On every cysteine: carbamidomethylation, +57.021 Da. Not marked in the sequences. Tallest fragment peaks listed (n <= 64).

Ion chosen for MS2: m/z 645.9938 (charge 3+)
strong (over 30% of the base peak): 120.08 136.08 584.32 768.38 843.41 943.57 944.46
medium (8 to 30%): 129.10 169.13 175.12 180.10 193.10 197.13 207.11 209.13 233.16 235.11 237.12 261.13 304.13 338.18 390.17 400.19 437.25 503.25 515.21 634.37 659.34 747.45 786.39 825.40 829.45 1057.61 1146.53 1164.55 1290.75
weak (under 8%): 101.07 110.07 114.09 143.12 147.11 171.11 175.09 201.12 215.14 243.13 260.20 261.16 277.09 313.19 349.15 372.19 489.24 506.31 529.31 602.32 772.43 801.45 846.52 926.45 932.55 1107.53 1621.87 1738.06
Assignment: IM(+15.99)ELVGLGYTGW(+15.99)FVYR
Estimated probability: 0.75
Labelled peaks:
- 136.08: imm. Y
- 843.41: y6
- 944.46: y7
- 120.08: imm. F
- 584.32: y4
- 659.34: b6
- 390.17: b3
- 437.25: y3
- 829.45: b8
- 175.12: y1
- 1164.55: y9
- 786.39: y5
- 197.13: b2-64
- 1146.53: y9-18
- 338.18: y2
- 261.13: b2
- 503.25: b4
- 602.32: b5
- 772.43: b7
- 1107.53: y8
- 143.12: int GL-28
- 801.45: a8
- 926.45: y7-18
- 489.24: int M(+15.99)ELV
- 215.14: int EL-28
- 243.13: int EL
- 171.11: int GL
- 277.09: int M(+15.99)E

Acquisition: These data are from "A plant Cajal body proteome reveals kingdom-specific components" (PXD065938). Organism(s): Nicotiana benthamiana. Conditions of this sample: material: leaf nuclear fractions and isolated Cajal bodies; extract: fluorescence-activated sorted nuclei and particles, crosslink reversed; method: label-free, Orbitrap Exploris 480, top20 HCD; pooled peak list. Protein cleavage by trypsin. These are deconvoluted peaks, so an ion of higher charge, the precursor included, can appear at its 1+ m/z.